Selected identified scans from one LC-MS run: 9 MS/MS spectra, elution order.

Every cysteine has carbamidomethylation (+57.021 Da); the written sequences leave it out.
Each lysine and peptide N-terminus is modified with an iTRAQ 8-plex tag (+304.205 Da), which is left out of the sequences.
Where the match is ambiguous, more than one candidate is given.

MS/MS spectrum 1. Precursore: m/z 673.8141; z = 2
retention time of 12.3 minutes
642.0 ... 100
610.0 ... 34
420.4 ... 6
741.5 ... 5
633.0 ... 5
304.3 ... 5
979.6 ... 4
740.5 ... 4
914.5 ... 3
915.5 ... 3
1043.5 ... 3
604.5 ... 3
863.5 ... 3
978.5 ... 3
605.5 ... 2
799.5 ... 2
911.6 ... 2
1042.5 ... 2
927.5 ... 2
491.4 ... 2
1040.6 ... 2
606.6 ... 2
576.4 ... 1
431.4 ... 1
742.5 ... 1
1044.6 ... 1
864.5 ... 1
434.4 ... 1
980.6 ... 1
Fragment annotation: y2 +ER 304.3 | b1 +D 420.4 | b5 914.5 | b6 +E 1043.5 | b6 isotope 1044.6
Leading candidate: DM(+15.99)SM(+15.99)LEER
Confidence in the match: fairly confident
Modifications: oxidation on M2 and oxidation on M4 | Molecular formula: C46[13C]7H91N14[15N]O21S2 | Monoisotopic mass: 1345.6161 Da | Measured neutral mass: 1345.614 Da

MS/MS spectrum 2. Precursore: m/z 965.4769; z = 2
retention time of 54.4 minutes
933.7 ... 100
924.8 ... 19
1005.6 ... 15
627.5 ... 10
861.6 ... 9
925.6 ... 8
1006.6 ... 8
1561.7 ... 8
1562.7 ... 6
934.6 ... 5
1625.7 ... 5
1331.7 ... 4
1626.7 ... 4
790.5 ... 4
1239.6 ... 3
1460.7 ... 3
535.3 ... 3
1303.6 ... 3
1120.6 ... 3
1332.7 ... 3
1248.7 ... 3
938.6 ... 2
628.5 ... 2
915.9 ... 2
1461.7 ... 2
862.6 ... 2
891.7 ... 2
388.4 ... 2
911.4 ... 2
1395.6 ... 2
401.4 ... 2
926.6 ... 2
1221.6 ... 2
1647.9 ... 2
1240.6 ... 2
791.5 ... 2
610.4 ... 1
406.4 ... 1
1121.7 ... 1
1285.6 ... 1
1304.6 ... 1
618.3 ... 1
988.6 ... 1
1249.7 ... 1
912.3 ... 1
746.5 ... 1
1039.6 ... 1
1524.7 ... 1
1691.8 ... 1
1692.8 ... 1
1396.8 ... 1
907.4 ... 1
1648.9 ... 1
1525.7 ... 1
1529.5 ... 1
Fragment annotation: y3 +ILR 401.4 | y5 +PE 627.5 | y6 +Y 790.5 | y8 +NT 1005.6 | y9 +D 1120.6 | y10 +Q 1248.7 | b2 +TE 535.3 | b8 1303.6 | b11-17 1625.7 | y5 isotope 628.5 | y6 isotope 791.5 | y8 isotope 1006.6 | y9 isotope 1121.7 | y10 isotope 1249.7 | b8 isotope 1304.6 | b11-17 isotope 1626.7
Leading candidate: TEM(+15.99)QDNTYPEILR
Confidence in the match: confident
Modifications: oxidation on M3 | Molecular formula: C75[13C]7H132N21[15N]O29S | Monoisotopic mass: 1928.9456 Da | Measured neutral mass: 1928.939 Da

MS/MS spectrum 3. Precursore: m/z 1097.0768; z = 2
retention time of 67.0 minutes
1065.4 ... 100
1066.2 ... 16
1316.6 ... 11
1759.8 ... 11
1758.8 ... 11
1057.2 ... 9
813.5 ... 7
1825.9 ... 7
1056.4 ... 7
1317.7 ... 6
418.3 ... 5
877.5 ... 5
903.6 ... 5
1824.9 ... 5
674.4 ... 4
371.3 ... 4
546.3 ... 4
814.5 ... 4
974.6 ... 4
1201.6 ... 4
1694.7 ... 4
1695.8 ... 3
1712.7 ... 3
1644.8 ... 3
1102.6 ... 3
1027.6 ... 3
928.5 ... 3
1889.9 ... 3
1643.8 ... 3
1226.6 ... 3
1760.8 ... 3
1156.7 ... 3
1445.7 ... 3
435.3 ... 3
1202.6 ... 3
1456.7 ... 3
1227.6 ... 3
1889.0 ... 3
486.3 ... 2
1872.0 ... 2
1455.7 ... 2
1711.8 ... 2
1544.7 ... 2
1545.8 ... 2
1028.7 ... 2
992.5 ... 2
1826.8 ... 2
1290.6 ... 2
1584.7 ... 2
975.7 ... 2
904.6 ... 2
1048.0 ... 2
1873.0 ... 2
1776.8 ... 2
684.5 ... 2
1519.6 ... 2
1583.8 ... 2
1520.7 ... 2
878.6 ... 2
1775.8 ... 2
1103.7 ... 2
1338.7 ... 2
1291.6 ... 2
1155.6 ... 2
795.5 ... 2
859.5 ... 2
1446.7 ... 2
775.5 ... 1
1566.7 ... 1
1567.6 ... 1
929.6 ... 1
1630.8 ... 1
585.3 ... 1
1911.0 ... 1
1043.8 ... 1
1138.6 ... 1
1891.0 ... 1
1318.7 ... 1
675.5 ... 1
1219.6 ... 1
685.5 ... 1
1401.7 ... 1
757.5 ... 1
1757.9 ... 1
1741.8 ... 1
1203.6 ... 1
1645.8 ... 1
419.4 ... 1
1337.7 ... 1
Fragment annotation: y3 +IM(+15.99)R 435.3 | y7 877.5 | y8 +D 992.5 | y11 +AQV 1290.6 | b1 +L 418.3 | b2 +Q 546.3 | b3 +Q 674.4 | b5 +TQ 903.6 | b6 +A 974.6 | b7 +Q 1102.6 | b9 +VD 1316.6 | b10 +E 1445.7 | b12 +VV 1643.8 | b14 +DI 1872.0 | b13 or y15-17 1758.8 | b1 isotope 419.4 | b3 isotope 675.5 | y7 isotope 878.6 | b5 isotope 904.6 | b6 isotope 975.7 | b7 isotope 1103.7 | y11 isotope 1291.6 | b9 isotope 1317.7 | b10 isotope 1446.7 | b12 isotope 1644.8 | b14 isotope 1873.0
Leading candidate: LQQTQAQVDEVVDIM(+15.99)R
Confidence in the match: confident
Modifications: oxidation on M15 | Molecular formula: C85[13C]7H157N26[15N]O32S | Monoisotopic mass: 2192.1414 Da | Measured neutral mass: 2192.139 Da

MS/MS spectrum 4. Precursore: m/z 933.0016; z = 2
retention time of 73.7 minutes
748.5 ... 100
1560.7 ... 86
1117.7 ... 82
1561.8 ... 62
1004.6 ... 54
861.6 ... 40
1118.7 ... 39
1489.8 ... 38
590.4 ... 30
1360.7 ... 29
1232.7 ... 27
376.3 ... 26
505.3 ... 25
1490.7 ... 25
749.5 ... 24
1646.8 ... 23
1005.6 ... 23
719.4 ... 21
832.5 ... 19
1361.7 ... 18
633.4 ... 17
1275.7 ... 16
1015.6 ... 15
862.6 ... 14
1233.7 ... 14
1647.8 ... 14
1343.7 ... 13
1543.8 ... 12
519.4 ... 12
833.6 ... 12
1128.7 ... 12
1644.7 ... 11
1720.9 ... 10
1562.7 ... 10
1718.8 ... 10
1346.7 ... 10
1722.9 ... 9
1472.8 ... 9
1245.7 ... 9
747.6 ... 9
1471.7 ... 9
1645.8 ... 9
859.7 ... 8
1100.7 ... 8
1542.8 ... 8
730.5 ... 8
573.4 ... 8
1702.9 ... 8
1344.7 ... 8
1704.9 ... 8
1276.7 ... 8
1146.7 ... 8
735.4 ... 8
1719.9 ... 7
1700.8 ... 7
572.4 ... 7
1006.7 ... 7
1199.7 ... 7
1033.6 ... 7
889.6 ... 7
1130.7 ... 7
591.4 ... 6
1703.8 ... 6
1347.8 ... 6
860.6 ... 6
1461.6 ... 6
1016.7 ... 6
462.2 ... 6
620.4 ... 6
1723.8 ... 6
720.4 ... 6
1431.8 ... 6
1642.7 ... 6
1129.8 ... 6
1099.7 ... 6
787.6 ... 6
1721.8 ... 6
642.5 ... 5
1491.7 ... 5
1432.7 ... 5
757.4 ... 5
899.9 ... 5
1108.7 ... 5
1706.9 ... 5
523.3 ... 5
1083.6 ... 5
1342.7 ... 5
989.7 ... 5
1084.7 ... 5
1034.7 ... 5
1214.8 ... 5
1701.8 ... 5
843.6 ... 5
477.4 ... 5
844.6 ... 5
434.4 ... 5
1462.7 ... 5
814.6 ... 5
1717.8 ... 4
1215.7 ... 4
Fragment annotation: y4 462.2 | y5 +Q 590.4 | y6 +E 719.4 | y7 +L 832.5 | y9 +AT 1004.6 | y10 +I 1117.7 | y11 +D 1232.7 | y12 +Q 1360.7 | y13 +E 1489.8 | b1 +A 376.3 | b2 +E 505.3 | b3 +Q 633.4 | b4 +D 748.5 | b5 +I 861.6 | b7 +AT 1033.6 | b8 +L 1146.7 | b9 +E 1275.7 | y5-18 572.4 | y5-17 573.4 | y10-18 1099.7 | y10-17 1100.7 | y11-18 1214.8 | y12-18 1342.7 | y12-17 1343.7 | y13-18 1471.7 | b4-18 730.5 | b5-18 843.6 | b7-18 1015.6 | b8-18 1128.7 | a2 477.4 | b11-18 or y13-17 1472.8 | y5 isotope 591.4 | b4 isotope 749.5 | y7 isotope 833.6 | b5 isotope 862.6 | y9 isotope 1005.6 | b7 isotope 1034.7 | y10 isotope 1118.7 | y11 isotope 1233.7 | b9 isotope 1276.7 | y12-17 isotope 1344.7 | y12 isotope 1361.7
Leading candidate: AEQDIATLEQSISR
Confidence in the match: confident
Modifications: only the fixed ones | Molecular formula: C71[13C]7H133N22[15N]O29 | Monoisotopic mass: 1863.9845 Da | Measured neutral mass: 1863.989 Da

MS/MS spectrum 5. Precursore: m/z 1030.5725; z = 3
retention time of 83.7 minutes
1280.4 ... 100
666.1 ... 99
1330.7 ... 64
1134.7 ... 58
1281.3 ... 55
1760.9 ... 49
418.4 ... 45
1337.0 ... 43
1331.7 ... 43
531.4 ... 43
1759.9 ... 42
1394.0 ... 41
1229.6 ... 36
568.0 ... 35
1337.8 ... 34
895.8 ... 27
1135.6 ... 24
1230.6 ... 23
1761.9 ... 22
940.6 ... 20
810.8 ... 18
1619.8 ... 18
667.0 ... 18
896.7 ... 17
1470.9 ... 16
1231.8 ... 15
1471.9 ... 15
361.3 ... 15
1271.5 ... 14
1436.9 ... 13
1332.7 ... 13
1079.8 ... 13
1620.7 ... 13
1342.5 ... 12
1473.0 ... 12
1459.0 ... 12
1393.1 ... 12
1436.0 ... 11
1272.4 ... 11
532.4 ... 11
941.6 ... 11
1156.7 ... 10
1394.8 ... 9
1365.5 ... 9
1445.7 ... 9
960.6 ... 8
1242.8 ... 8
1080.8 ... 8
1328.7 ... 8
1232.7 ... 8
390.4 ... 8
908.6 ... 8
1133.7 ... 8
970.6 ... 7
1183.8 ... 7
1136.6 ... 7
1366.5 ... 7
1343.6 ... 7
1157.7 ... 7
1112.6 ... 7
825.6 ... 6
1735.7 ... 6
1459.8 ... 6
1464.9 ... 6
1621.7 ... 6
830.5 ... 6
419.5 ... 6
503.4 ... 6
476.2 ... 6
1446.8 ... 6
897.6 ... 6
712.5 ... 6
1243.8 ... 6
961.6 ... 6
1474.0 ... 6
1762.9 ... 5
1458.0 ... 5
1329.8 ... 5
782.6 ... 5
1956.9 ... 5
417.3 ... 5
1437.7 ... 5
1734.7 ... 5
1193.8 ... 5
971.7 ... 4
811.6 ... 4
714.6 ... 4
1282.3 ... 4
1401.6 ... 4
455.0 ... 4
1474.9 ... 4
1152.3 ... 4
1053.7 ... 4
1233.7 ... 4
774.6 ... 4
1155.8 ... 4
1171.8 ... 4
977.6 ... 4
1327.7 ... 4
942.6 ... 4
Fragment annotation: y3 +ADR 361.3 | y4 +D 476.2 | y5 +K 908.6 | y5^2+ 455.0 | y7 +PE 1134.7 | y7^2+ 568.0 | y9 +PV 1330.7 | y9^2+ 666.1 | y10 +D 1445.7 | y12 +SS 1619.8 | y12^2+ 810.8 | y13 +D 1734.7 | y21^2+ 1280.4 | y22^2+ +L 1337.0 | b1 +I 418.4 | b2 +L 531.4 | b5 +PPG 782.6 | b8 +LLA 1079.8 | b9 +Y 1242.8 | b11 +LD 1470.9 | b14 +SSD 1759.9 | b20^2+ 1365.5 | y22-18^2+ 1327.7 | a1 390.4 | a2 503.4 | b1 isotope 419.5 | b2 isotope 532.4 | b8 isotope 1080.8 | y7 isotope 1135.6 | b9 isotope 1243.8 | y9 isotope 1331.7 | y10 isotope 1446.8 | b11 isotope 1471.9 | y12 isotope 1620.7 | y13 isotope 1735.7 | b14 isotope 1760.9
Leading candidate: ILPPGLLAYLDSSDPVPEKDADR
Confidence in the match: confident
Modifications: only the fixed ones | Molecular formula: C125[13C]14H225N33[15N]2O43 | Monoisotopic mass: 3088.6906 Da | Measured neutral mass: 3088.696 Da

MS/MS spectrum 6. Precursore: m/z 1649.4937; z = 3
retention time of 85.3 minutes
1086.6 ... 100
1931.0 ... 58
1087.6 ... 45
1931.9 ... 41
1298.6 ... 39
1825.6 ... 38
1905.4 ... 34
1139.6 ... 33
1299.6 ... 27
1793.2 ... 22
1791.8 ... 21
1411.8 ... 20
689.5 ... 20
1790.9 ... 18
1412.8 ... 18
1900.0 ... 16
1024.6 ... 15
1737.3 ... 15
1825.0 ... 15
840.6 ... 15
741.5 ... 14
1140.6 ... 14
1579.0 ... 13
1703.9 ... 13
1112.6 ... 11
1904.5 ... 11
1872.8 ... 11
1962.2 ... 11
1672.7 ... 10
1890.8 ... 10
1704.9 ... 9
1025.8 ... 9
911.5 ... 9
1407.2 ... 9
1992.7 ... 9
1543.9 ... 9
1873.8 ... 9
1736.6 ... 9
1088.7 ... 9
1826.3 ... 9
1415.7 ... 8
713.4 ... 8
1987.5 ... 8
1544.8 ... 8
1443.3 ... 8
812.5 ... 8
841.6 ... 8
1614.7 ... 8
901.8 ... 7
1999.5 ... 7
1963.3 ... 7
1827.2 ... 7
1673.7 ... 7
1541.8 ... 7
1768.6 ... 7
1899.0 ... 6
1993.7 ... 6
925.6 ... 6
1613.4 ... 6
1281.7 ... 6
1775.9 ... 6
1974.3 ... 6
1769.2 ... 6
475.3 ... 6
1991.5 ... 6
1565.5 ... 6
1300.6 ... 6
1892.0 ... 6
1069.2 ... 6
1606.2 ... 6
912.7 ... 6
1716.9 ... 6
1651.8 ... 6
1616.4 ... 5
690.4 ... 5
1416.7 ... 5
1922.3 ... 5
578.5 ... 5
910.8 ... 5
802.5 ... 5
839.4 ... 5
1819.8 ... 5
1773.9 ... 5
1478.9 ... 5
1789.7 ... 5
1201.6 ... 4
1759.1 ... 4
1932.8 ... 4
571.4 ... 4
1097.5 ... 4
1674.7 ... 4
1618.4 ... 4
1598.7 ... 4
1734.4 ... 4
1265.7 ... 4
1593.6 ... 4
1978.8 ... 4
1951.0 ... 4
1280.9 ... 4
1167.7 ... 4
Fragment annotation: y4 475.3 | y6 +TI 689.5 | y7 +I 802.5 | y10 +GQV 1086.6 | y11 +D 1201.6 | y12 +P 1298.6 | y13 +L 1411.8 | y15 +YE 1703.9 | y16 +S 1790.9 | y23^2+ 1407.2 | y32^2+ 1904.5 | y33^2+ +D 1962.2 | b2 +LC 578.5 | b3 +Y 741.5 | b4 +V 840.6 | b5 +A 911.5 | b6 +L 1024.6 | b7 +D 1139.6 | b9 +FE 1415.7 | b10 +Q 1543.9 | b11 +E 1672.7 | b12 +M(+15.99) 1819.8 | b13 +A 1890.8 | b23^2+ 1579.0 | b26^2+ +SYE 1768.6 | b27^2+ +L 1825.0 | b29^2+ +PD 1931.0 | y5-17 571.4 | y12-17 1281.7 | y16-17 1773.9 | b13-18 1872.8 | b24-18^2+ 1613.4 | a3 713.4 | a4 812.5 | y6 isotope 690.4 | b4 isotope 841.6 | b5 isotope 912.7 | y10 isotope 1087.6 | b7 isotope 1140.6 | y12 isotope 1299.6 | y13 isotope 1412.8 | b9 isotope 1416.7 | b10 isotope 1544.8 | b11 isotope 1673.7 | y15 isotope 1704.9 | y16 isotope 1791.8 | b13-18 isotope 1873.8 | b13 isotope 1892.0
Leading candidate: LCYVALDFEQEM(+15.99)ATAASSSSLEKSYELPDGQVITIGNER
Confidence in the match: confident
Modifications: oxidation on M12 | Molecular formula: C200[13C]14H341N53[15N]2O74S2 | Monoisotopic mass: 4945.4463 Da | Measured neutral mass: 4945.459 Da

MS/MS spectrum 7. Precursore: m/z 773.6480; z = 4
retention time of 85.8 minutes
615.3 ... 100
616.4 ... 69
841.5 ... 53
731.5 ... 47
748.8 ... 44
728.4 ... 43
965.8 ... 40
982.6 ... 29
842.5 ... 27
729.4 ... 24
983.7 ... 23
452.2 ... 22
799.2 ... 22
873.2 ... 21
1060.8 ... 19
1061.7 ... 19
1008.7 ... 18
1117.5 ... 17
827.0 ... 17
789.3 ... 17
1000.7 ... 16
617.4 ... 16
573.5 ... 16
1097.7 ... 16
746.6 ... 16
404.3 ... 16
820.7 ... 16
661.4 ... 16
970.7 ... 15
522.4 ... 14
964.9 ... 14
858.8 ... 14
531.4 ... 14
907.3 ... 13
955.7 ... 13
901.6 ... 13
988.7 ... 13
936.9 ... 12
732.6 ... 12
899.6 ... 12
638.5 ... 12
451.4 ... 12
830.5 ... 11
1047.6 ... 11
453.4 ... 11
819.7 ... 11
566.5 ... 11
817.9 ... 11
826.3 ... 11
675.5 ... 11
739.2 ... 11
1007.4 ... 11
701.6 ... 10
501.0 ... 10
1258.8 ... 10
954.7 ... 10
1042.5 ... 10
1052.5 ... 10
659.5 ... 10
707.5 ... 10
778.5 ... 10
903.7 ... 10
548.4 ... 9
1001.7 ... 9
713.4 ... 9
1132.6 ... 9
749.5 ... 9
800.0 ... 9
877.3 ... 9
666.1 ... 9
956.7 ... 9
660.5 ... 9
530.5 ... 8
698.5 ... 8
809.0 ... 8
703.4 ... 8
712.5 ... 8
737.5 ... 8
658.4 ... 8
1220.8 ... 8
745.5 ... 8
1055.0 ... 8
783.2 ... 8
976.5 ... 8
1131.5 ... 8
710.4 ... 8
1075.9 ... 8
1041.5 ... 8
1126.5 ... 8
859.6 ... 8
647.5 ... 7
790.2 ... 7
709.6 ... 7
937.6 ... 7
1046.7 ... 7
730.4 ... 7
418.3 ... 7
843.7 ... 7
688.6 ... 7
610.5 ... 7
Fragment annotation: y3 +NYR 452.2 | y4 +Y 615.3 | y5 +L 728.4 | y6 +I 841.5 | y7 +I 954.7 | y13^2+ 799.2 | y17^2+ 1046.7 | y19^2+ +AT 1132.6 | b1 +V 404.3 | b4 +LVD 731.5 | b6 +PA 899.6 | b7 +T 1000.7 | b9 +YG 1220.8 | b11^2+ +QF 748.8 | b13^2+ +YG 858.8 | y5-18 710.4 | y7-17 937.6 | b7-18 982.6 | y5 isotope 729.4 | b4 isotope 732.6 | y6 isotope 842.5 | b7-18 isotope 983.7 | b7 isotope 1001.7
Leading candidate: VLVDPATYGQFYGGDSYIILYNYR
Confidence in the match: confident
Modifications: only the fixed ones | Molecular formula: C139[13C]7H211N32[15N]O41 | Monoisotopic mass: 3090.5645 Da | Measured neutral mass: 3090.563 Da

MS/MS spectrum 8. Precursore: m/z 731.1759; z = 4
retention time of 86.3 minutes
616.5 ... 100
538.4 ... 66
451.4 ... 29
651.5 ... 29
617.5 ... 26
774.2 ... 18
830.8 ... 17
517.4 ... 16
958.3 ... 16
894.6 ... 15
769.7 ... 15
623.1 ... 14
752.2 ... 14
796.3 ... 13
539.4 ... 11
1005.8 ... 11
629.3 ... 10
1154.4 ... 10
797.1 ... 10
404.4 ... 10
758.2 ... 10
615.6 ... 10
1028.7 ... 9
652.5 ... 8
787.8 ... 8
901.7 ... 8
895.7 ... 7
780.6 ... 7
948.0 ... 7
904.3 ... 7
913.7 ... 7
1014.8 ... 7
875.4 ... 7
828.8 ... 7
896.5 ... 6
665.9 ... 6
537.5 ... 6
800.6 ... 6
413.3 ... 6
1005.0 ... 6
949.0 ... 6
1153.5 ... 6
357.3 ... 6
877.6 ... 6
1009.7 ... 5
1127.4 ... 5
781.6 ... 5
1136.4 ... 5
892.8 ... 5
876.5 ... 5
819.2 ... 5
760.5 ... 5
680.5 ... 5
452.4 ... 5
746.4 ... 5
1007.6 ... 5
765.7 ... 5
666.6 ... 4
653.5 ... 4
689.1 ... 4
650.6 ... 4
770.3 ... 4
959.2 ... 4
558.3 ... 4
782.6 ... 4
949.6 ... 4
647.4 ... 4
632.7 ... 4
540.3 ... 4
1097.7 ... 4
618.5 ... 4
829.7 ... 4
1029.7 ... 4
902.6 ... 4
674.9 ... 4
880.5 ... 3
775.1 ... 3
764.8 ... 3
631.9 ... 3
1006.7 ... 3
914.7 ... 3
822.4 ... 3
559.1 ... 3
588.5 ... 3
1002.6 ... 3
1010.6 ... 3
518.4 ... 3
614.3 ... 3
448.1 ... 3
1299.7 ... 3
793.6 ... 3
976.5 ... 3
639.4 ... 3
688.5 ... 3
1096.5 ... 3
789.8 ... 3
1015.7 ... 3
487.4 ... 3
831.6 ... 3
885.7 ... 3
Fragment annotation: y1 +K 451.4 | y2 +S 538.4 | y3 +L 651.5 | y4 +E 780.6 | y5 +N 894.6 | y6 +I 1007.6 | y11^2+ 774.2 | y12^2+ +L 830.8 | b1 +V 404.4 | b2 +L 517.4 | b3 +V 616.5 | b5 +PS 800.6 | b6 +L 913.7 | b7 +D 1028.7 | b12^2+ 796.3 | b15^2+ +PLI 958.3 | a3 588.5 | y1 isotope 452.4 | b2 isotope 518.4 | y2 isotope 539.4 | b3 isotope 617.5 | y3 isotope 652.5 | b6 isotope 914.7 | b7 isotope 1029.7
Leading candidate: VLVPSLDSM(+15.99)LDTPLIINELSK
Confidence in the match: confident
Modifications: oxidation on M9 | Molecular formula: C117[13C]14H225N29[15N]2O40S | Monoisotopic mass: 2920.6656 Da | Measured neutral mass: 2920.674 Da

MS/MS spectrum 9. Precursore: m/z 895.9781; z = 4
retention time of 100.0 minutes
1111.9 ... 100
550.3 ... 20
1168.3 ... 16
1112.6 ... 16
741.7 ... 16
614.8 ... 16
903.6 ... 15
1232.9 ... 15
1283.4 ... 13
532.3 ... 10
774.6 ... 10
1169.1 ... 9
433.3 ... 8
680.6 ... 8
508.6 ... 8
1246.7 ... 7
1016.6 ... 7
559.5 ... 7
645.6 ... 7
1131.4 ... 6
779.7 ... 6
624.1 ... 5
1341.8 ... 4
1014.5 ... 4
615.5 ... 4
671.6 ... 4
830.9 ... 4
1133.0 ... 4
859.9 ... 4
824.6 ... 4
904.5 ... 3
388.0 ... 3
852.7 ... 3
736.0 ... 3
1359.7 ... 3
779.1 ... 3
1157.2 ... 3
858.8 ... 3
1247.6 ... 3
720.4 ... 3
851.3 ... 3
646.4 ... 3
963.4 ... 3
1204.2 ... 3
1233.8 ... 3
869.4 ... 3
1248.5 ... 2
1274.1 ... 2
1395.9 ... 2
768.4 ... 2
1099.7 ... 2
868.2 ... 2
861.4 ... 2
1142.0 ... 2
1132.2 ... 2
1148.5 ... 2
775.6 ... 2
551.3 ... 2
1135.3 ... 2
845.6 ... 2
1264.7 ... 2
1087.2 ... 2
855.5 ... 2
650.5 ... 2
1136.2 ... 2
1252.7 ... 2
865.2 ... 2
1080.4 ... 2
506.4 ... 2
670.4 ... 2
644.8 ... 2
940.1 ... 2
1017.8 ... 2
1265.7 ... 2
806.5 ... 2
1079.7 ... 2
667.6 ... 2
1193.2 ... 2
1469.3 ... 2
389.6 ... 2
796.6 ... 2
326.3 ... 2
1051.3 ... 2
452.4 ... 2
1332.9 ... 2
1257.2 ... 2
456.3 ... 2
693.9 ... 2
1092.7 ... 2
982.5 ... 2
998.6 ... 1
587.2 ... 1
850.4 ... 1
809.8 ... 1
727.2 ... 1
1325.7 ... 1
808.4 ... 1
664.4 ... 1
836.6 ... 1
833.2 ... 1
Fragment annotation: y19^2+ 1111.9 | y19^3+ 741.7 | y20^2+ +L 1168.3 | y22^2+ +TE 1283.4 | b1 +Q 433.3 | b2 +V 532.3 | b3 +L 645.6 | b4 +E 774.6 | b5 +E 903.6 | b6 +L 1016.6 | b9 +TEL 1359.7 | b9^2+ 680.6 | b9-18 1341.8 | b19^2+ or y21^2+ 1232.9 | b4 isotope 775.6 | b5 isotope 904.5 | b6 isotope 1017.8
Leading candidate: QVLEELTELPVM(+15.99)VELASDFLDRNTPVFR
Confidence in the match: fairly confident
Modifications: oxidation on M12 | Molecular formula: C153[13C]7H258N39[15N]O50S | Monoisotopic mass: 3579.8801 Da | Measured neutral mass: 3579.883 Da

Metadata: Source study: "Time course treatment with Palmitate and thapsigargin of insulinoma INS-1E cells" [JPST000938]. The sample was prepared from Rattus rattus. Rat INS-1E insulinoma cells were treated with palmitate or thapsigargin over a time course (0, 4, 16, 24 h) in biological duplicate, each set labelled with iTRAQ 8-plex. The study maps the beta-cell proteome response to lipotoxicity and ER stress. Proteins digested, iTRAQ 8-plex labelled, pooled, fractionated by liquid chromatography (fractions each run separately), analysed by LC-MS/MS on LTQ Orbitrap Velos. Experimental condition: material: INS-1E insulinoma cells; strain: INS-1E. Digested with trypsin. Precursors were fragmented using CID; instrument: LTQ Orbitrap Velos. MS2 resolution: low (0.5 m/z tolerance).